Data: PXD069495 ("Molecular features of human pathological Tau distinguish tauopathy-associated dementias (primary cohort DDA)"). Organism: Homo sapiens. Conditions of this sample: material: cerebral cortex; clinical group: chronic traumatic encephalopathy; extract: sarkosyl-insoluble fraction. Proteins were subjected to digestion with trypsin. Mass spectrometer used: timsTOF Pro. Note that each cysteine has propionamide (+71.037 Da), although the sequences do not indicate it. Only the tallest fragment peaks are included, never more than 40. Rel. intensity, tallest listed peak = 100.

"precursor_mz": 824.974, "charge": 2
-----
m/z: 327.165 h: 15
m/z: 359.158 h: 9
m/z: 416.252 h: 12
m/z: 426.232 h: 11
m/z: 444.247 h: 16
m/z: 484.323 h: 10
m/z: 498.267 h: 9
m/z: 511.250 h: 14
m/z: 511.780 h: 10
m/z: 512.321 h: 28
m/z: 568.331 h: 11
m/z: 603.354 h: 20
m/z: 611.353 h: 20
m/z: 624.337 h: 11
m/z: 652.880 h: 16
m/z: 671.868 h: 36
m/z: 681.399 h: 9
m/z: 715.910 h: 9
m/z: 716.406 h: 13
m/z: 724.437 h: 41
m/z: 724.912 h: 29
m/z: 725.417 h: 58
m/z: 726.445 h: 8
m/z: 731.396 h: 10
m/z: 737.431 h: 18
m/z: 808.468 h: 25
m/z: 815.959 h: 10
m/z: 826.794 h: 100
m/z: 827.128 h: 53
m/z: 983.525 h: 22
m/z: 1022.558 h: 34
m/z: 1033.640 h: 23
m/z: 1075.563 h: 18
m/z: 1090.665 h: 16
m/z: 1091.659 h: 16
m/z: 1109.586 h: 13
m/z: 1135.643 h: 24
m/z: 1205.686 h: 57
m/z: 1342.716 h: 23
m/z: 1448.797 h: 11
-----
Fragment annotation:
327.165: b4-18
359.158: int(SGVN(deam))
416.252: a5
426.232: b5-18
444.247: b5
498.267: y4
603.354: y11(2+)
611.353: y5
652.880: y12(2+)
681.399: y13(2+)
715.910: y14-18(2+)
716.406: y14-17(2+)
724.437: y6
724.912: y14(2+)
815.959: p-18(2+)
1033.640: y9
1090.665: y10
1205.686: y11
1448.797: y14
Possible peptides: {"TVSGVN(deam)GPLVILDHVK": "firm"}
Modifications: deamidation on N6 | Chemical formula: C74H125N19O23 | Theoretical neutral mass: 1647.9196 Da | Explained intensity: 39% | Backbone bonds with an ion: 9 of 15 | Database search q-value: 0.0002 | From protein: V-type proton ATPase subunit B, brain isoform (ATP6V1B2, P21281) | Position in protein: 49-64